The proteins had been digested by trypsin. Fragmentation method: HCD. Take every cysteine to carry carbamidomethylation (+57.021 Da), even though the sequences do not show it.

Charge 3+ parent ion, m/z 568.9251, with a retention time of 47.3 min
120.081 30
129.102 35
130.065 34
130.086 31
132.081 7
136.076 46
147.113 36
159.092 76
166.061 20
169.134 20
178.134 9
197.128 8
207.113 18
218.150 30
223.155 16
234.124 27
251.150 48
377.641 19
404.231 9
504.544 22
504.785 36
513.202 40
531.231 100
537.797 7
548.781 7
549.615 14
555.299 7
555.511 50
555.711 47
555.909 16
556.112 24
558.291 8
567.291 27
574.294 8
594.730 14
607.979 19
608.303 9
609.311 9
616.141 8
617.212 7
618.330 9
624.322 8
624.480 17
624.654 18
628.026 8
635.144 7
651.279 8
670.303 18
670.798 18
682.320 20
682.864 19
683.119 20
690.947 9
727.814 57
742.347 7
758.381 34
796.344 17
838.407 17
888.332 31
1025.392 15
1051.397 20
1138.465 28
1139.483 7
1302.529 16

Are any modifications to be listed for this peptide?
No reportable modification.

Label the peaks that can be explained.
129.102: y1-H2O
130.086: y1-NH3
136.076: Imm-Y
147.113: y1
159.092: Imm-W
218.150: y2
223.155: a2
251.150: b2
404.231: y3
531.231: y13+++
567.291: y4
651.279: b11++
670.303: y11++
670.798: y11++ isotope
682.320: y5
727.814: y12++
796.344: y13++
838.407: y7
1138.465: b10

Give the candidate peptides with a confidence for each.
LHDDRDDGVDYWAK
Estimated probability: 99%
Other candidates: none